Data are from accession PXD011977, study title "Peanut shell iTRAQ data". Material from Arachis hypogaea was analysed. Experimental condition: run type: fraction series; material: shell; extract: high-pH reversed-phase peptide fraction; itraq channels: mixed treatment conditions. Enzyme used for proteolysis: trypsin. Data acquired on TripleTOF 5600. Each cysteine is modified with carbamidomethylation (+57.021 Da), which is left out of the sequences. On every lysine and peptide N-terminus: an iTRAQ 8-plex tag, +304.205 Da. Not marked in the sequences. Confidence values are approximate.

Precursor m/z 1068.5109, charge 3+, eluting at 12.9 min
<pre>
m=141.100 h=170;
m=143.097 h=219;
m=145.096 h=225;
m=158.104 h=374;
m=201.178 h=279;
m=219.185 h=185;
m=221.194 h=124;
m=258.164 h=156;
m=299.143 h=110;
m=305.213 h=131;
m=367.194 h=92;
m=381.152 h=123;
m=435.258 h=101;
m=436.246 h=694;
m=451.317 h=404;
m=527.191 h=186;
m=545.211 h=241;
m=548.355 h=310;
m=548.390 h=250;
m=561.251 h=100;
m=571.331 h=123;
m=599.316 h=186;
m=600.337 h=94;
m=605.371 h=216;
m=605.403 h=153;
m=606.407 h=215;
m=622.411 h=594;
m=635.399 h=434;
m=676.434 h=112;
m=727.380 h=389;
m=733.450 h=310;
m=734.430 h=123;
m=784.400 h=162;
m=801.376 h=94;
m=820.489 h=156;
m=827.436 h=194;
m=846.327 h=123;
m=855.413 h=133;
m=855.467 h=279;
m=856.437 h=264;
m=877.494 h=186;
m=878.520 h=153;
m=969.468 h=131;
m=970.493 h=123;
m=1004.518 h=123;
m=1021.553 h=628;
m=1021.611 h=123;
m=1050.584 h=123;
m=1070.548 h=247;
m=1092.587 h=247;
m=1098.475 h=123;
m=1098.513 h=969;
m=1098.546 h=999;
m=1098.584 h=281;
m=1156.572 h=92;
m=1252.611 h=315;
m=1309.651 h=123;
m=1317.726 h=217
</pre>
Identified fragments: cleaved tag at 305.21, b1 at 436.25, y1 at 451.32, a2 at 571.33, b2 at 599.32, y3 at 605.40, y4 at 676.43, b3 at 727.38, y5 at 733.45, b4 at 784.40, y6 at 820.49, y7 at 877.49, b7 at 969.47, y9-NH3 at 1004.52, y9 at 1021.55, y10 at 1092.59, b8 at 1098.51, b10 at 1252.61, y13 at 1317.73
Leading candidate: MYQGAGGEPGGSMDEDGPAAGSGSGAGPK
Posterior probability: 99%
Modified residues: only the fixed ones
Formula: C118[13C]14H207N37[15N]2O49S2
Matched intensity: 40%
Backbone bonds with an ion: 16 of 28
Protein match: Heat shock cognate 70 kDa protein (Ahy_B03g068396, A0A445A9Y6)
Position in protein: 624-652
Species: Arachis hypogaea